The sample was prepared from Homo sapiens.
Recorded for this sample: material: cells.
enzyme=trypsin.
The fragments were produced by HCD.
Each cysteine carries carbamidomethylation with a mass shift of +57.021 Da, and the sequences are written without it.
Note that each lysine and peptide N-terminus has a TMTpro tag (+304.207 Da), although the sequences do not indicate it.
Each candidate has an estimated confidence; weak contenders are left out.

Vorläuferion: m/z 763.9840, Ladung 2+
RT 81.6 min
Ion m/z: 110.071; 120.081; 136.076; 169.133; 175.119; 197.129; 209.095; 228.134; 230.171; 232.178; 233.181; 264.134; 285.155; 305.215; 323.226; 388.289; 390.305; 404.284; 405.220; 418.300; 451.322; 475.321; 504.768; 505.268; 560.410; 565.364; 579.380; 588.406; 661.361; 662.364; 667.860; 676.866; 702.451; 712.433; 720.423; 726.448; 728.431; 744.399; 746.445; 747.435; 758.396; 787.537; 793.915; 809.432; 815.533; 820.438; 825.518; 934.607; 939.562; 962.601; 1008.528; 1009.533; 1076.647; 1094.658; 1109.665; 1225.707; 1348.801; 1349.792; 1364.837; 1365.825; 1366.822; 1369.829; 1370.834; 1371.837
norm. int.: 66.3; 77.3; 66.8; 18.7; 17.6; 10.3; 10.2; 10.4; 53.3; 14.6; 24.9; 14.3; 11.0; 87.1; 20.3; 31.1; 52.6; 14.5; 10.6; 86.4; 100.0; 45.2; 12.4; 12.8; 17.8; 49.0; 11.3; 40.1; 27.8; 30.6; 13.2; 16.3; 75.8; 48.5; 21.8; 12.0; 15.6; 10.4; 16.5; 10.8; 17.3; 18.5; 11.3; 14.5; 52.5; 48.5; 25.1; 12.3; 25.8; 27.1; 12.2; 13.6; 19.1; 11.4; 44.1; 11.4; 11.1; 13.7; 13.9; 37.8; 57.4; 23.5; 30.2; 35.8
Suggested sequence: IGLNLFNK
ID confidence: 0.99
Lower-ranked matches: none
Chemical formula: C59[13C]14H121N13[15N]4O17
Matched intensity: 49%
Cleavages seen: 7 of 7
Order taken from the database: none
Assigned peaks: {"120.081": "immonium F", "228.134": "int(LN)", "285.155": "int(GLN)", "305.215": "cleaved tag", "390.305": "a1", "418.300": "b1", "451.322": "y1", "475.321": "b2", "560.410": "a3", "565.364": "y2", "588.406": "b3", "702.451": "b4", "712.433": "y3", "787.537": "a5", "815.533": "b5", "825.518": "y4", "934.607": "a6", "939.562": "y5", "962.601": "b6", "1076.647": "b7", "1109.665": "y7"}